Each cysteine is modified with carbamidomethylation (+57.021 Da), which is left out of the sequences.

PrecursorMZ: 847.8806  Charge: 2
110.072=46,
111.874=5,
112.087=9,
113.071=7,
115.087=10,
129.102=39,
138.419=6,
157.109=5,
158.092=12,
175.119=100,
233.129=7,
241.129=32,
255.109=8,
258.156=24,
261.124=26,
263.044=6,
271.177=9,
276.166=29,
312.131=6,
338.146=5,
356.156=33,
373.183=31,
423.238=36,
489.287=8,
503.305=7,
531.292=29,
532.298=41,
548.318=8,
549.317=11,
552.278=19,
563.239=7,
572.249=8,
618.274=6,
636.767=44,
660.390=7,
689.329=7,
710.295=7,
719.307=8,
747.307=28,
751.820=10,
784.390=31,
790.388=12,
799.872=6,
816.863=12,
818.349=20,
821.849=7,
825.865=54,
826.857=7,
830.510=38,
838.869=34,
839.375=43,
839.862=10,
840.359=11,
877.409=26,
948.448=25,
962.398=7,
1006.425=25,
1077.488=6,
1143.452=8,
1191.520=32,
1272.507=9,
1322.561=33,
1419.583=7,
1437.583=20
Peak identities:
175.119 → y1+
110.072 → imm(H)
636.767 → b12++
839.375 → p-NH3++
423.238 → y3+
838.869 → p-H2O++
356.156 → b3-NH3+
1322.561 → y12+
241.129 → b2-NH3+
1191.520 → y11+
373.183 → b3+
276.166 → y2+
747.307 → b7+
877.409 → y7+
1006.425 → b10+
948.448 → y8+
258.156 → b2+
1437.583 → y13+
818.349 → b8+
552.278 → y4+
158.092 → y1-NH3+
790.388 → y6+
751.820 → b14-H2O++
1272.507 → b12+
112.087 → imm(R-NH3)
572.249 → b11++
719.307 → y13++
563.239 → b11-H2O++
1419.583 → b13+
710.295 → b13++
689.329 → y5+
618.274 → b6+
1077.488 → y9+
157.109 → y1-H2O+
Shortlist:
1. TRDMGGEASTHEFTR: 99%
Molecular formula: C68H107N23O26S | Calculated mass: 1693.7478 Da | Precursor mass error: -0.7 ppm | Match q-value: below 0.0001 | Source protein: Isocitrate dehydrogenase [NAD] subunit 1, mitochondrial (tca-6, Q7SFV4) | Location: 361-375 | Protein's organism: Neurospora crassa | Observed mass: 1693.747 Da

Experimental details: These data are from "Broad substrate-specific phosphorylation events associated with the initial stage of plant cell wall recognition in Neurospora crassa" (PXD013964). The sample under study is from Neurospora crassa. Conditions of this sample: strain: FGSC 2489; genotype: wild type; medium: Vogel's salts, pre-grown on 2% sucrose; treatment: D-galacturonic acid + L-rhamnose; dose: 1 mM each; time: 2 minute. Enzymatic digestion was performed using trypsin. The experiment used Q Exactive as its mass spectrometer.